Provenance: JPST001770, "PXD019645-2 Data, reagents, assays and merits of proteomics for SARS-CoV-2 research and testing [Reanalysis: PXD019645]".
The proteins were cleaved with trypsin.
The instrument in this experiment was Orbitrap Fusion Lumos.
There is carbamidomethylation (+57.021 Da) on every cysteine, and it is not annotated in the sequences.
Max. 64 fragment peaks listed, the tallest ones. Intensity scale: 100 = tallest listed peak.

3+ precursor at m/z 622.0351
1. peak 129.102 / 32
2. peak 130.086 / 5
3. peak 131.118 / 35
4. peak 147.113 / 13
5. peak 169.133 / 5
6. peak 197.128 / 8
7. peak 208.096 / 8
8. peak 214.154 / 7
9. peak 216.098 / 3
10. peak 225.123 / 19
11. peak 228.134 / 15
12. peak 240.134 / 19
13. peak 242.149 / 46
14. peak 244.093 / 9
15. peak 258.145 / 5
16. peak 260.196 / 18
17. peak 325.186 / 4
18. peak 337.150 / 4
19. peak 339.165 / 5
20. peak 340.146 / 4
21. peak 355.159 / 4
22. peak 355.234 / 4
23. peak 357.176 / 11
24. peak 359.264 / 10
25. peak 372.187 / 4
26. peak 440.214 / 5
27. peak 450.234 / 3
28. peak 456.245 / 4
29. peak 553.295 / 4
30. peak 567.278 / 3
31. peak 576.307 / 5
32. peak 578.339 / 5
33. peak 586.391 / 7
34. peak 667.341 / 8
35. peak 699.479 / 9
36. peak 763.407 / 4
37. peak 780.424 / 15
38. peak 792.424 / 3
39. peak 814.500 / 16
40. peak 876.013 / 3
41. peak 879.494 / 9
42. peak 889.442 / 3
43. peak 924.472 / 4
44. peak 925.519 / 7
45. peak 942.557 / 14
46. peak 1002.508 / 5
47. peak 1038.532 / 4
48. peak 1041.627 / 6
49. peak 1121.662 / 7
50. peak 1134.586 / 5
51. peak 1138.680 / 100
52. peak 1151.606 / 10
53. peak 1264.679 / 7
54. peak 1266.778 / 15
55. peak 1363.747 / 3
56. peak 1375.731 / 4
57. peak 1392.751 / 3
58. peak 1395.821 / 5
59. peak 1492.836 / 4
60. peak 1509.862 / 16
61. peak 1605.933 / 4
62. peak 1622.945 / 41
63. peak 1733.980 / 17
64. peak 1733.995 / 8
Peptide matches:
* LQLNEKPVQDLNIVLK 99%
Modifications: none | Chemical formula: C84H146N22O25 | Precursor mass error: +0.3 ppm | Bond coverage: 15 of 15 | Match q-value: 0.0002 | Order taken from the database: none
Labelled peaks:
y1-H2O 129.10
y1-NH3 130.09
y1 147.11
internal-PV-CO 169.13
internal-PV 197.13
a2 214.15
internal-NE-CO 216.10
b2-NH3 225.12
internal-LN 228.13
internal-EK-H2O 240.13
b2 242.15
internal-NE 244.09
internal-EK 258.15
y2 260.20
internal-PVQ 325.19
internal-LNE-H2O 339.17
b3 355.23
internal-LNE 357.18
y3 359.26
internal-NEK 372.19
internal-PVQD 440.21
internal-VQDL 456.25
internal-PVQDL 553.30
y5 586.39
internal-PVQDLN 667.34
y6 699.48
y7 814.50
y15(2+) 876.01
y8 942.56
y9 1041.63
y10-NH3 1121.66
y10 1138.68
y11 1266.78
b12-NH3 1375.73
b12 1392.75
y12 1395.82
y13-NH3 1492.84
y13 1509.86
y14-NH3 1605.93
y14 1622.95
y15-NH3 1733.98